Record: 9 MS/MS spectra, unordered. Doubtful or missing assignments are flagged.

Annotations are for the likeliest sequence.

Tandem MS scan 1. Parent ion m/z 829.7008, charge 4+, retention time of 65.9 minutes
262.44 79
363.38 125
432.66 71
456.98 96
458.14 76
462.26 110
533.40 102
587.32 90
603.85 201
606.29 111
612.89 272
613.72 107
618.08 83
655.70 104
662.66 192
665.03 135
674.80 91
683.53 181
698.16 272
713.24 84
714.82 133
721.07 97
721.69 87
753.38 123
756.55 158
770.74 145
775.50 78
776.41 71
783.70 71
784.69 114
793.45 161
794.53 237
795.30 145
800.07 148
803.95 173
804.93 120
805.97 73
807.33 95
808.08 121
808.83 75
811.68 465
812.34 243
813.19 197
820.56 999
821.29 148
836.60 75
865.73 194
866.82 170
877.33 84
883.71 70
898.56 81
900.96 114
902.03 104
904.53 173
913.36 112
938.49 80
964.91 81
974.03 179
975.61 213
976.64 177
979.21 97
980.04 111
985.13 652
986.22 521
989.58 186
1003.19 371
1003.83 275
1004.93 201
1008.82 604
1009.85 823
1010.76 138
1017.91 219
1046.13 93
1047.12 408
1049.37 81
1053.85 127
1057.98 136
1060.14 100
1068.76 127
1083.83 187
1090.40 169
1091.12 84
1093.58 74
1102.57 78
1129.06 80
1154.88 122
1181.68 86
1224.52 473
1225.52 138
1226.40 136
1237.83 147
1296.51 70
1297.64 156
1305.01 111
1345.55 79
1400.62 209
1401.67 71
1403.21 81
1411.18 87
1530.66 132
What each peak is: 698.16 -> y14²⁺ or y7, 775.50 -> a8, 811.68 -> y17-H2O²⁺, 820.56 -> y17²⁺, 1053.85 -> b20²⁺, 1530.66 -> b14-NH3
Top candidate: ITSPPLPPRADC[Carbamidomethyl]IEESASALKSSLPPVLAGNK, 0.90
Theoretical neutral mass: 3314.7544 Da
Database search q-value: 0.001

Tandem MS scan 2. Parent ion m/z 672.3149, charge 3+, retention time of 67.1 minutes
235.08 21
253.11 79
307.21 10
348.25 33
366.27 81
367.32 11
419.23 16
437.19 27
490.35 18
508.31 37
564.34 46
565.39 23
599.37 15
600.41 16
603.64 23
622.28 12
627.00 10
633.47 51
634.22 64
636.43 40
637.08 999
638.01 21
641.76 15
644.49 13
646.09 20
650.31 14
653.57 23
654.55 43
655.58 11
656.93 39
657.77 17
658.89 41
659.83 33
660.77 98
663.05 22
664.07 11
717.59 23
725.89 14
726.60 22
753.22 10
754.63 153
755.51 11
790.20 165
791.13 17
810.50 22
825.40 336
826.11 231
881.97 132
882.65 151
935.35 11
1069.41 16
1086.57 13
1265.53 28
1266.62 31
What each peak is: 235.08 -> b2-H2O, 253.11 -> b2, 307.21 -> y2, 348.25 -> b3-H2O, 366.27 -> b3, 367.32 -> b3 13C, 437.19 -> b4, 508.31 -> b5, 564.34 -> y4, 603.64 -> b12²⁺, 633.47 -> y10²⁺, 660.77 -> b13-NH3²⁺, 726.60 -> b14²⁺, 754.63 -> y13²⁺, 790.20 -> y14²⁺, 810.50 -> y6, 825.40 -> y15²⁺, 881.97 -> y16²⁺, 1265.53 -> y10
Top candidate: DHIAAGGKPVC[Carbamidomethyl]VMDAWC[Carbamidomethyl]K, 0.99
Theoretical neutral mass: 2013.9223 Da
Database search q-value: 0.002

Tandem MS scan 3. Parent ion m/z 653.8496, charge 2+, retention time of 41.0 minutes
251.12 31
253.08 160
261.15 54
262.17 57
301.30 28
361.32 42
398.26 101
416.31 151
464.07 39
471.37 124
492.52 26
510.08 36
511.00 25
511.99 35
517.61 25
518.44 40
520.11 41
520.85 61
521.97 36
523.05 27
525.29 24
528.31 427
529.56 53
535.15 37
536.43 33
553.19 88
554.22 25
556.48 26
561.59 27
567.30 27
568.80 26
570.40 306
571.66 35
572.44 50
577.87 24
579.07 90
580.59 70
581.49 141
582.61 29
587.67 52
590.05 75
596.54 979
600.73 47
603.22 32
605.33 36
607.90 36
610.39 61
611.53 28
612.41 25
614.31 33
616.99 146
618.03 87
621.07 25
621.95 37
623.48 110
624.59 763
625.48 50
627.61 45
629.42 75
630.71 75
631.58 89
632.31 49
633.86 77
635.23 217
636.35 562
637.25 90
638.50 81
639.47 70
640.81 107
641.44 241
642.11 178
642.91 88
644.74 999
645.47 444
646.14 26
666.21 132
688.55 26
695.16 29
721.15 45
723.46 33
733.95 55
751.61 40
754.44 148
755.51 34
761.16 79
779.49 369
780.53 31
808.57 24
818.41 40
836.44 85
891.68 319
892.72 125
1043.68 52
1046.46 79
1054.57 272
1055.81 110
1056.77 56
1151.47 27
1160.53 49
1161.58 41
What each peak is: 253.08 -> b2, 261.15 -> y2, 398.26 -> b3-H2O, 416.31 -> b3, 471.37 -> y4, 525.29 -> a4, 528.31 -> y5, 535.15 -> b4-H2O, 553.19 -> b4, 554.22 -> b4 13C, 596.54 -> y10²⁺, 641.44 -> y6, 644.74 -> precursor-H2O²⁺, 666.21 -> b5, 754.44 -> y7, 755.51 -> y7 13C, 779.49 -> b6, 780.53 -> b6 13C, 818.41 -> b7-H2O, 836.44 -> b7, 891.68 -> y8, 892.72 -> y8 13C, 1046.46 -> b9, 1054.57 -> y9, 1160.53 -> b10, 1161.58 -> b10 13C
Top candidate: DHYHLIGPLNK, 0.99
Theoretical neutral mass: 1305.6830 Da
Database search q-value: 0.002

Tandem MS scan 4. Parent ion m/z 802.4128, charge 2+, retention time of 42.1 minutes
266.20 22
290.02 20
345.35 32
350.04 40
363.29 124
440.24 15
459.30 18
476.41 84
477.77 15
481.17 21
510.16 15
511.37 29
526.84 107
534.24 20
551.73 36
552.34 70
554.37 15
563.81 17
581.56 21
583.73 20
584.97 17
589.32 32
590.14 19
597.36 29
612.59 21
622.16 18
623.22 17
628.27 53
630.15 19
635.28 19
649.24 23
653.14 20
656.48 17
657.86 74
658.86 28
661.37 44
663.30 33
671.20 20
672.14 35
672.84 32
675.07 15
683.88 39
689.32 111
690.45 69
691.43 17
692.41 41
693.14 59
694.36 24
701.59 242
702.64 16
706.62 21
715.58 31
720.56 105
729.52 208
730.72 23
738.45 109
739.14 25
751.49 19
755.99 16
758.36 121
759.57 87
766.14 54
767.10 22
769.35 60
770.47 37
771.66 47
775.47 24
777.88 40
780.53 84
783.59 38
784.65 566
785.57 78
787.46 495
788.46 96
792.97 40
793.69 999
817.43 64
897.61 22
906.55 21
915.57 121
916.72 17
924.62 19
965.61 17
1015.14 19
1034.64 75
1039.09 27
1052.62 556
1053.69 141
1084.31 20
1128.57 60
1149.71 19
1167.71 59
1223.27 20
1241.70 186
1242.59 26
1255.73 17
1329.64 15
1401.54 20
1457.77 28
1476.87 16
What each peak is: 363.29 -> y3, 476.41 -> y4, 526.84 -> y9²⁺, 552.34 -> b5, 589.32 -> y5, 657.86 -> y11²⁺, 661.37 -> a6, 689.32 -> b6, 690.45 -> y6, 691.43 -> y6 13C, 701.59 -> y12²⁺, 720.56 -> b13-H2O²⁺, 729.52 -> b13²⁺, 787.46 -> y7, 788.46 -> y7 13C, 793.69 -> precursor-H2O²⁺, 817.43 -> b7, 897.61 -> y8-H2O, 915.57 -> y8, 916.72 -> y8 13C, 1034.64 -> y9-H2O, 1052.62 -> y9, 1053.69 -> y9 13C, 1128.57 -> b10, 1167.71 -> y10, 1241.70 -> b11, 1242.59 -> b11 13C, 1457.77 -> b13
Top candidate: AMSFDHKPTLLSEK, 0.99
Theoretical neutral mass: 1602.8076 Da
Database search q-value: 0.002

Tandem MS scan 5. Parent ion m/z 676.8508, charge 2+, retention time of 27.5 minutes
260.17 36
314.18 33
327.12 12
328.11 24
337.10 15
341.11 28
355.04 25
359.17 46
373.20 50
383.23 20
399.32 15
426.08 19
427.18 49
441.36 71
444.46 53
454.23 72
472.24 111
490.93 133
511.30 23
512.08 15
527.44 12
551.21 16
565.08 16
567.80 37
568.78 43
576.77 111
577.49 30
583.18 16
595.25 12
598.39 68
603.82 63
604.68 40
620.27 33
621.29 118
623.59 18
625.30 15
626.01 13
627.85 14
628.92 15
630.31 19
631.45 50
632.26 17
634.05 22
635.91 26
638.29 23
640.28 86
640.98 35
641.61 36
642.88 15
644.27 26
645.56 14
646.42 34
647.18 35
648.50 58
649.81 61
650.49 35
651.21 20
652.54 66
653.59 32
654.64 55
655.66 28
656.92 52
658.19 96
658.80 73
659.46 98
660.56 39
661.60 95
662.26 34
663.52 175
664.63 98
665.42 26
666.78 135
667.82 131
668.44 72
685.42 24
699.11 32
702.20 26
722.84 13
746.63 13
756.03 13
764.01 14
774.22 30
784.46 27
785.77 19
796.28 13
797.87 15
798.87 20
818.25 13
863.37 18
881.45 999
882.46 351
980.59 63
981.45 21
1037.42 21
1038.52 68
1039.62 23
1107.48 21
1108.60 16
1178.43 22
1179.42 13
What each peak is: 373.20 -> b4, 383.23 -> y3, 454.23 -> b5-H2O, 472.24 -> b5, 490.93 -> y9²⁺, 511.30 -> y4, 576.77 -> y11²⁺, 598.39 -> y5, 650.49 -> b7-H2O, 685.42 -> y6, 784.46 -> y7, 881.45 -> y8, 882.46 -> y8 13C, 980.59 -> y9, 981.45 -> y9 13C
Top candidate: LSGDVPVSSQHAR, 0.99
Theoretical neutral mass: 1351.6844 Da
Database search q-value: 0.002

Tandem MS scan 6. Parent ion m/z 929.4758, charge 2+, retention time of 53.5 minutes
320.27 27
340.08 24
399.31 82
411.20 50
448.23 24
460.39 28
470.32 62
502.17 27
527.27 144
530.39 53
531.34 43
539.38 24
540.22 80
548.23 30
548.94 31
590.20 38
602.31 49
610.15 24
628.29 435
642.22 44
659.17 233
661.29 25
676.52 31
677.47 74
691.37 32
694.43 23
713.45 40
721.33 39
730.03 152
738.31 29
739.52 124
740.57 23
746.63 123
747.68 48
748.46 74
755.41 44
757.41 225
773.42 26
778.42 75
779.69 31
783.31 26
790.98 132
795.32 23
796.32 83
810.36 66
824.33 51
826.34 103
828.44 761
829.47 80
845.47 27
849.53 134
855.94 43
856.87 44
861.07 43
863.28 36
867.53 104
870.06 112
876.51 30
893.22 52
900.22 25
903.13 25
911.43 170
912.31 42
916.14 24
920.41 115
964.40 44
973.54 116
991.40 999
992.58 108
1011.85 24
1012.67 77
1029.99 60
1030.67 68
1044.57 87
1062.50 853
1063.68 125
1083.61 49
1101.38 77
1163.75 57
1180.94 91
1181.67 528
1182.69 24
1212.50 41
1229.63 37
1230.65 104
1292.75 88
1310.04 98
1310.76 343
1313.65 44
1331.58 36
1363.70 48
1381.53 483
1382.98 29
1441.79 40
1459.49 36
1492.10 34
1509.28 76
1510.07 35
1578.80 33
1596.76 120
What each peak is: 448.23 -> b4, 773.42 -> b7-NH3, 920.41 -> precursor-H2O²⁺, 1181.67 -> y10, 1182.69 -> y10 13C, 1292.75 -> y11-NH3
Top candidate: FKTATKLDEFTGETNR, 0.90
Theoretical neutral mass: 1856.9268 Da
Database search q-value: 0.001

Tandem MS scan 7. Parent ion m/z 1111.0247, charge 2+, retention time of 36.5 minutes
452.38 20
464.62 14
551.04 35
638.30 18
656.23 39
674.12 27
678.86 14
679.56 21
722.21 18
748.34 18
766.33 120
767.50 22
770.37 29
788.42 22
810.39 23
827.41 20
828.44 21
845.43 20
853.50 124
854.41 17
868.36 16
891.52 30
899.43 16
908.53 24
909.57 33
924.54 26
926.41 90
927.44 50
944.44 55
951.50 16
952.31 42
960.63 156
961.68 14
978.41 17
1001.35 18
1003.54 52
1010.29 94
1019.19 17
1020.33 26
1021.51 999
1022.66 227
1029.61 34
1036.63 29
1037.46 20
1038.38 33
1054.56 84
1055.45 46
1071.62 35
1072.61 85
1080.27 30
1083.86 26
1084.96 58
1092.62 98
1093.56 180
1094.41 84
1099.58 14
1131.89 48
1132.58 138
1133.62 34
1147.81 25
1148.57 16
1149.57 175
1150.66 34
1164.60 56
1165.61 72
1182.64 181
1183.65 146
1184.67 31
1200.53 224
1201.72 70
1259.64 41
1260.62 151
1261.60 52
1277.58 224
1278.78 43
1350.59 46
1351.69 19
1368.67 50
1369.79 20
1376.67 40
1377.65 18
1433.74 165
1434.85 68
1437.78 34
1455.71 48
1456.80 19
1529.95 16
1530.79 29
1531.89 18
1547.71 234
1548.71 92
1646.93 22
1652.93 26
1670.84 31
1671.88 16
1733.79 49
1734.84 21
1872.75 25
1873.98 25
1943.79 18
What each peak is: 766.33 -> y7, 767.50 -> y7 13C, 770.37 -> b8-H2O, 788.42 -> b8, 827.41 -> b9-H2O, 828.44 -> b9-NH3, 845.43 -> b9, 853.50 -> y8, 854.41 -> y8 13C, 924.54 -> y9, 926.41 -> b10-H2O, 944.44 -> b10, 960.63 -> y19²⁺, 1003.54 -> y10-H2O, 1010.29 -> y20²⁺, 1021.51 -> y10, 1022.66 -> y10 13C, 1054.56 -> b11-H2O, 1072.61 -> b11, 1132.58 -> y11-NH3, 1133.62 -> y11-NH3 13C, 1149.57 -> y11, 1150.66 -> y11 13C, 1182.64 -> b12-H2O, 1200.53 -> b12, 1201.72 -> b12 13C, 1259.64 -> y12-H2O, 1260.62 -> y12-NH3, 1261.60 -> y12-NH3 13C, 1277.58 -> y12, 1278.78 -> y12 13C, 1368.67 -> b14, 1369.79 -> b14 13C, 1376.67 -> y13, 1377.65 -> y13 13C, 1433.74 -> y14, 1434.85 -> y14 13C, 1437.78 -> b15-H2O, 1455.71 -> b15, 1456.80 -> b15 13C, 1530.79 -> y15-NH3, 1531.89 -> y15-NH3 13C, 1547.71 -> y15, 1548.71 -> y15 13C, 1646.93 -> y16, 1652.93 -> b17-H2O, 1670.84 -> b17, 1671.88 -> b17 13C, 1733.79 -> y17, 1734.84 -> y17 13C
Top candidate: TTVGESVNGVQQPASSQSDAMK, 0.99
Theoretical neutral mass: 2220.0328 Da
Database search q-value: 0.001

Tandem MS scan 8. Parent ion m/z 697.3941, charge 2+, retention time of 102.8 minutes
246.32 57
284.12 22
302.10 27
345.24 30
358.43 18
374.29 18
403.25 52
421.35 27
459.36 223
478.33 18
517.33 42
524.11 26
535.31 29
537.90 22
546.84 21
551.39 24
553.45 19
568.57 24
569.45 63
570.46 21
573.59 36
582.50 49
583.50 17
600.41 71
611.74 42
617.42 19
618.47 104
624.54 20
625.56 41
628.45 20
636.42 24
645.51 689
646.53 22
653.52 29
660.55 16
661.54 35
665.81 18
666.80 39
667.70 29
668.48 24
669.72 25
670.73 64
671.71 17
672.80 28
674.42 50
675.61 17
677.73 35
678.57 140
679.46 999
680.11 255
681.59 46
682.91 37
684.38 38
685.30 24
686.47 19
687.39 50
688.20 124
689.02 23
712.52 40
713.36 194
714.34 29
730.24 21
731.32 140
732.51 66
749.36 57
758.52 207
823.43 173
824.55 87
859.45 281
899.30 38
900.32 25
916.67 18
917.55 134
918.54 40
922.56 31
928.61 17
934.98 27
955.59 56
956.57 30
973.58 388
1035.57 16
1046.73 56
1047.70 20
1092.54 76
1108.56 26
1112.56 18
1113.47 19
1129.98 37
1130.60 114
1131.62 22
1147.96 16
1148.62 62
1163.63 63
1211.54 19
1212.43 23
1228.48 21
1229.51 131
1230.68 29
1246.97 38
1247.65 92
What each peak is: nothing assigned
Top candidate: not identified

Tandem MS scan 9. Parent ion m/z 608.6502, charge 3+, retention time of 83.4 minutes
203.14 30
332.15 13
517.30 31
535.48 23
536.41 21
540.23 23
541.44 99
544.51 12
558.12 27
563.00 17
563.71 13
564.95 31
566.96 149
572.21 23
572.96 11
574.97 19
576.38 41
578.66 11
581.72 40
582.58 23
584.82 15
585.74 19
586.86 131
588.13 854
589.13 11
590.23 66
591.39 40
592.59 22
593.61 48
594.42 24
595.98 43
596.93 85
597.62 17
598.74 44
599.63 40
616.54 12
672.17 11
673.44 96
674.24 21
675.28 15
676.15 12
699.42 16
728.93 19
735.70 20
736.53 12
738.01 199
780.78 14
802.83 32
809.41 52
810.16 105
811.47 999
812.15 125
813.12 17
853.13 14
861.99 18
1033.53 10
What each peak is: nothing assigned
Top candidate: no reliable match

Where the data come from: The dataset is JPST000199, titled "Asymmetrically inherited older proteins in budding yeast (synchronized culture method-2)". Organism: Saccharomyces cerevisiae. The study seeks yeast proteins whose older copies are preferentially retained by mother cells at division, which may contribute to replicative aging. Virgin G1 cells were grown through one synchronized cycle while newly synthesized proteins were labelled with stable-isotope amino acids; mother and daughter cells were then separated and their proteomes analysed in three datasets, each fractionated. Proteins were proteolysed with trypsin. Analysis was carried out on LTQ Orbitrap. Fragment m/z values are accurate only to about 0.5.